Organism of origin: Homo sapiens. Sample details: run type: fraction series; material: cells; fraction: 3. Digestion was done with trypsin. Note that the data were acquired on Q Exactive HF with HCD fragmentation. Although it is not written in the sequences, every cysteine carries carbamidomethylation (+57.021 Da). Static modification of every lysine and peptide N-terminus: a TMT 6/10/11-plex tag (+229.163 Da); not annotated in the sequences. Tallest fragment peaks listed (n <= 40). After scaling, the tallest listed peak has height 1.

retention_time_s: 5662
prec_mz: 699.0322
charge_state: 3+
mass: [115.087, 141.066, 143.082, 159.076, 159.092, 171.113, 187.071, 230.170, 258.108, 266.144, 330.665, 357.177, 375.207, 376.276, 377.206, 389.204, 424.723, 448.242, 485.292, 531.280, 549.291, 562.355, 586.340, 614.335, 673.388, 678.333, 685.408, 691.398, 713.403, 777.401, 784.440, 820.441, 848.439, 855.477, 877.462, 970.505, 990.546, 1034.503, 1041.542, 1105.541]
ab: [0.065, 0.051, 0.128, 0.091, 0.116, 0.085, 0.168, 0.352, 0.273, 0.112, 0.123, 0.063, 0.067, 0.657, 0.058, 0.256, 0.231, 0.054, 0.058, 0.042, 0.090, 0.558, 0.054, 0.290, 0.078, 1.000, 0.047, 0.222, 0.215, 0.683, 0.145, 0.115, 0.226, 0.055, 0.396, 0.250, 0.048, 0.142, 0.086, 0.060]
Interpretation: M(ox)ATEVAADALGEEWK
How sure: 0.99
Molecular formula: C86[13C]8H149N19[15N]2O30S; Precursor error: +1.8 ppm; Matched intensity: 88%; Backbone bonds with an ion: 13 of 14; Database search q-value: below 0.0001; Stretches of unproven order: A7-D8
Fragment matches: 115.087 internal-AA-CO; 143.082 internal-AA; 159.076 internal-AD-CO; 159.092 imm. W; 171.113 internal-VA; 187.071 internal-AD; 230.170 tag ion; 258.108 internal-AAD; 357.177 internal-VAAD; 376.276 y1; 377.206 b1; 448.242 b2; 485.292 b3-CH4SO; 531.280 b3-H2O; 549.291 b3; 562.355 y2; 614.335 b4-CH4SO; 673.388 y3-H2O; 678.333 b4; 691.398 y3; 713.403 b5-CH4SO; 777.401 b5; 784.440 b6-CH4SO; 820.441 y4; 848.439 b6; 855.477 b7-CH4SO; 877.462 y5; 970.505 b8-CH4SO; 990.546 y6; 1034.503 b8; 1041.542 b9-CH4SO; 1105.541 b9